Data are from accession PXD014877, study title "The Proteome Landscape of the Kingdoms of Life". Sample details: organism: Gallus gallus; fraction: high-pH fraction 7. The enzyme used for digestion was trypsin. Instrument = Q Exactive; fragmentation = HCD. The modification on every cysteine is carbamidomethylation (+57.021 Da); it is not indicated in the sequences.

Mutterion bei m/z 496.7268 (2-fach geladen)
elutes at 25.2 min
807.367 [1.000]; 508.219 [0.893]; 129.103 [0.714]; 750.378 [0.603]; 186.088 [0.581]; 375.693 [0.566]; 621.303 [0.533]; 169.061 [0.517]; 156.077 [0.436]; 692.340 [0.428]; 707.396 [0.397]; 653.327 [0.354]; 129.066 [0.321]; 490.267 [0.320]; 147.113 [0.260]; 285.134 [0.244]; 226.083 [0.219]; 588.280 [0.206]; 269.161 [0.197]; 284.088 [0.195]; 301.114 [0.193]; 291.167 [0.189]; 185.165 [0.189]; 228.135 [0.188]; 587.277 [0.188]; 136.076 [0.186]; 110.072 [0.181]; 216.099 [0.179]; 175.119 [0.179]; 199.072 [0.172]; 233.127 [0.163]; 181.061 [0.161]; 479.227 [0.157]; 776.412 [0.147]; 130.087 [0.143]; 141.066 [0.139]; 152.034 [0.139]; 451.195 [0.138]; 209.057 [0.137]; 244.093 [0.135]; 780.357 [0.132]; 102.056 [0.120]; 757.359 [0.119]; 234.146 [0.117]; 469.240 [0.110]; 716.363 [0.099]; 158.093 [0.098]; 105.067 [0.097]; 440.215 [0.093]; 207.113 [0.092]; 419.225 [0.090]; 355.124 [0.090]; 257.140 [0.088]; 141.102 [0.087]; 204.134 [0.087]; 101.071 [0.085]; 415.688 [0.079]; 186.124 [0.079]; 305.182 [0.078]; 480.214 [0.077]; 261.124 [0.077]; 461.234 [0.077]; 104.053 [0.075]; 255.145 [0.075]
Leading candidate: GQDALGCGSK
Match probability: 99%
Not ruled out: none
Mods: only the fixed ones; Molecular formula: C38H65N13O16S; Precursor error: -0.2 ppm; Bonds covered: 8 of 9; Taxon: Gallus gallus; Measured neutral mass: 991.439 Da; Residues whose order the peaks leave open: G1-Q2
Explained peaks: 807.367 y8, 508.219 y5, 129.103 y1-H2O, 186.088 b2, 621.303 y6, 169.061 b2-NH3, 692.340 y7, 147.113 y1, 284.088 b3-NH3, 301.114 b3, 291.167 y3, 130.087 y1-NH3, 451.195 y4, 234.146 y2, 158.093 a2, 355.124 b4-NH3, 101.071 imm. Q